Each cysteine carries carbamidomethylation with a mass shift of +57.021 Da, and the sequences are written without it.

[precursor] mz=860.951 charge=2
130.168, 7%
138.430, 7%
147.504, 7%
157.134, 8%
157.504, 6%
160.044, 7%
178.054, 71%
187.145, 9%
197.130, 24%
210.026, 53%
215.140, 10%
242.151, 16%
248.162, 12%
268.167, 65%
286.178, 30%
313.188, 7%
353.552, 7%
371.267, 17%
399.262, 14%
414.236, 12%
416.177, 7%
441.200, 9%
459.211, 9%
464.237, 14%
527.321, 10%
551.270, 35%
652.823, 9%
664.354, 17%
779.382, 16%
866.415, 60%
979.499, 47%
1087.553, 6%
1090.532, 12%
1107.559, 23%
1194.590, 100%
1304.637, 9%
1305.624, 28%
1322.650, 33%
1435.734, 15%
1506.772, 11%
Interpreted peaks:
187.145,a2+
197.130,b2-H2O+
215.140,b2+
242.151,int(LQ)
248.162,y2+
268.167,b3-H2O+
286.178,b3+
313.188,int(ALQ)
371.267,a4+
399.262,b4+
414.236,int(TALQ)
464.237,y4+
527.321,b5+
551.270,y5+
652.823,y12-H2O++
664.354,y6+
779.382,y7+
866.415,y8+
979.499,y9+
1090.532,y10-NH3+
1107.559,y10+
1194.590,y11+
1304.637,y12-H2O+
1305.624,y12-NH3+
1322.650,y12+
1435.734,y13+
1506.772,y14+
Likeliest peptide: ITALQSQLSDISSETK
How sure: 0.99
Mods: none | Chemical formula: C72H125N19O29 | Calculated mass: 1719.8891 Da | Intensity explained: 76% | Cleavages seen: 12 of 15

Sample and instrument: Sampled organism(s): Candidatus Kuenenia stuttgartensis. Recorded for this sample: run type: fraction series; strain: CSTR1; material: cell extract; extract: size exclusion fraction F4 (0.5 mL); fraction: F4. Protease: trypsin. Measured on Orbitrap Fusion (HCD).